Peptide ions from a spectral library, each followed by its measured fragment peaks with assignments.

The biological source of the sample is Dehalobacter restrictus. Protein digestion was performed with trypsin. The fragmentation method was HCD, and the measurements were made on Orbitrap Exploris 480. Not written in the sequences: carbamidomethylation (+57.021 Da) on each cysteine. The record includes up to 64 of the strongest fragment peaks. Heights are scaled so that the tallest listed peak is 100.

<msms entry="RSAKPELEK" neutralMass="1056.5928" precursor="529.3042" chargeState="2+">
<mz>110.071 112.087 115.087 129.102 130.086 136.076 141.102 147.113 159.092 175.119 213.126 215.140 227.103 235.627 240.134 246.158 258.146 276.156 288.173 299.657 304.147 308.172 333.192 377.733 389.240 391.730 401.287 413.224 415.844 434.754 435.763 436.752 442.251 443.273 444.703 453.753 456.251 456.725 465.256 470.244 473.216 493.787 511.791 520.299 521.264 554.303 570.313 572.318 598.305 614.280 615.333 669.370 698.369 709.336 726.364 726.442 751.340 754.453 782.456 884.446 911.493 912.445 988.487 996.432</mz>
<intensity>53.6 8.8 10.9 62.8 59.0 18.9 8.0 64.2 89.2 22.4 8.3 8.2 13.1 7.9 11.3 8.3 22.2 13.9 9.5 23.2 8.9 13.1 26.6 23.4 11.9 12.5 13.0 10.1 9.3 24.6 59.5 10.3 14.4 19.3 16.8 8.9 17.3 10.2 14.8 8.5 12.5 8.8 8.6 18.9 26.5 13.0 10.4 8.1 57.8 11.4 17.1 18.6 46.9 16.5 100.0 12.3 17.4 14.8 9.9 42.1 29.4 19.6 8.8 8.6</intensity>
<assignment>"" "immonium R-17" "" "y1-18" "y1-17" "" "" "y1" "" "" "" "" "" "" "" "" "y2-18" "y2" "" "y5-17^2+" "" "y5^2+" "" "" "y3" "b7^2+" "" "" "" "" "" "" "y8-18^2+" "b4" "" "" "b8^2+" "" "" "" "" "" "" "precursor-18^2+" "" "" "" "" "y5-17" "" "y5" "b6" "" "" "" "" "" "a7" "b7" "" "b8" "" "" ""</assignment>
</msms>
Confidence: 0.90

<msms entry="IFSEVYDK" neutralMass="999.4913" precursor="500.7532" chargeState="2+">
<mz>110.071 120.081 129.102 130.086 136.076 147.113 155.082 173.092 175.119 185.165 189.087 191.085 201.087 207.113 213.160 217.082 217.097 226.119 229.118 233.165 235.108 235.145 242.150 244.130 261.160 262.140 271.177 279.098 313.187 314.171 316.150 319.162 346.140 347.192 360.712 364.151 378.166 396.272 424.267 425.203 430.192 435.225 448.204 463.219 479.217 509.355 517.298 524.271 537.350 579.245 588.335 635.303 651.394 653.313 666.276 687.403 710.432 720.414 738.425 740.346 750.332 800.489 869.403 887.414</mz>
<intensity>7.4 100.0 19.9 10.4 11.1 26.9 3.0 14.0 6.5 4.3 4.0 4.1 17.3 3.6 3.3 33.9 3.8 3.9 4.3 83.4 4.8 3.3 3.2 5.4 14.2 40.4 3.3 4.4 2.9 4.7 34.7 6.9 11.7 5.8 3.7 12.6 8.1 3.4 11.2 61.7 3.2 5.9 6.0 8.2 3.7 5.6 4.4 31.2 7.8 3.4 11.8 4.1 6.0 11.3 19.8 10.8 4.3 5.5 6.7 88.5 3.3 6.9 10.5 49.3</intensity>
<assignment>"" "immonium F" "y1-18" "y1-17" "immonium Y" "y1" "" "" "" "" "internal SE-28" "" "" "internal FS-28" "" "internal SE" "internal FS-18" "" "internal EV" "a2" "internal FS" "" "" "y2-18" "b2" "y2" "" "internal YD" "" "" "internal SEV" "" "internal FSE-18" "" "" "internal FSE" "internal VYD" "" "" "y3" "" "" "" "internal FSEV" "internal SEVY" "" "" "y4" "" "" "" "y5-18" "" "y5" "" "" "" "" "" "y6" "" "" "y7-18" "y7"</assignment>
</msms>
Confidence: 0.99

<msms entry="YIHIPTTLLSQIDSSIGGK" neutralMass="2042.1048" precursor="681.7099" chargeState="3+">
<mz>110.071 129.102 130.086 136.076 147.113 173.128 181.061 187.144 197.129 201.123 204.134 216.098 223.156 229.119 249.160 251.151 261.156 272.088 282.145 329.182 364.235 374.240 385.172 392.229 395.716 404.721 413.239 413.727 414.213 443.735 456.272 461.269 470.269 499.302 527.297 548.304 640.381 645.313 663.330 689.385 713.356 725.397 733.364 776.413 782.420 790.423 808.435 826.445 886.460 887.447 895.506 904.473 911.536 921.519 938.455 939.531 956.470 973.492 974.483 991.505 1052.614 1104.589 1121.634 1267.709</mz>
<intensity>16.8 10.7 4.1 12.6 6.3 4.8 5.2 5.0 5.0 7.9 13.1 28.9 9.3 4.6 7.5 15.7 52.1 6.2 4.1 6.9 4.6 17.5 7.9 5.0 6.4 9.9 5.3 6.0 78.8 10.9 6.0 23.9 12.1 13.3 80.8 39.4 4.6 4.6 100.0 5.5 4.9 5.9 4.7 80.9 5.7 5.2 32.8 46.8 4.7 23.2 4.2 21.8 6.4 18.9 4.4 55.6 4.9 5.6 8.9 61.6 10.9 12.3 5.2 4.0</intensity>
<assignment>"immonium H" "y1-18" "y1-17" "immonium Y" "y1" "internal LS-28" "" "" "" "internal LS" "y2" "internal SQ" "internal IH-28" "internal ID" "a2" "internal IH" "y3" "" "" "internal LSQ" "internal IHI" "y4" "" "" "" "b7-18^2+" "internal IPTT" "b7^2+" "b3" "y9-18^2+" "" "y5" "b8^2+" "a4" "b4" "y6" "" "" "y7" "" "" "b6" "" "y8" "" "" "b7-18" "b7" "y9-18" "y9-17" "" "y9" "a8" "b8-18" "" "b8" "" "y10-18" "y10-17" "y10" "b9" "y11" "b10-18" "b11"</assignment>
</msms>
Confidence: 0.99

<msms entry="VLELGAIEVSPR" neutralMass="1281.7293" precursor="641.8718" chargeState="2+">
<mz>110.071 120.081 129.102 136.076 143.118 147.113 157.133 158.092 172.072 175.119 185.128 185.165 186.124 213.160 215.139 243.134 251.122 271.177 277.119 279.116 280.141 288.203 342.203 348.155 359.204 359.240 408.159 410.719 432.240 436.266 458.272 464.261 488.282 531.770 549.350 577.346 581.304 587.314 635.350 636.300 700.397 706.388 707.345 764.368 766.390 771.436 778.383 820.431 828.457 835.405 865.459 875.443 878.410 891.468 941.541 948.490 979.502 1017.509 1034.536 1036.521 1045.505 1062.532 1070.583 1161.600</mz>
<intensity>10.7 16.3 5.2 3.7 4.2 3.5 14.6 5.5 4.4 20.7 12.7 27.5 5.1 22.4 6.1 6.7 6.6 4.2 4.2 3.7 5.6 4.1 10.7 5.2 4.4 18.2 3.5 4.4 4.5 7.5 6.7 16.8 25.1 4.1 4.6 14.4 4.9 12.5 86.4 4.7 11.2 11.1 8.1 3.8 100.0 7.8 4.6 17.8 40.6 4.9 19.3 4.1 5.3 13.8 20.1 21.5 10.1 3.8 4.8 7.7 5.4 33.9 20.3 5.6</intensity>
<assignment>"" "" "" "" "" "" "" "y1-17" "" "y1" "" "a2" "" "b2" "" "" "" "" "" "" "" "" "b3" "" "y3" "" "" "" "" "" "y4" "" "" "" "" "" "" "y5" "" "" "y6" "" "" "" "" "y7" "" "" "y8" "" "" "" "" "" "y9" "" "" "" "" "" "" "" "y10" ""</assignment>
</msms>
Confidence: 0.99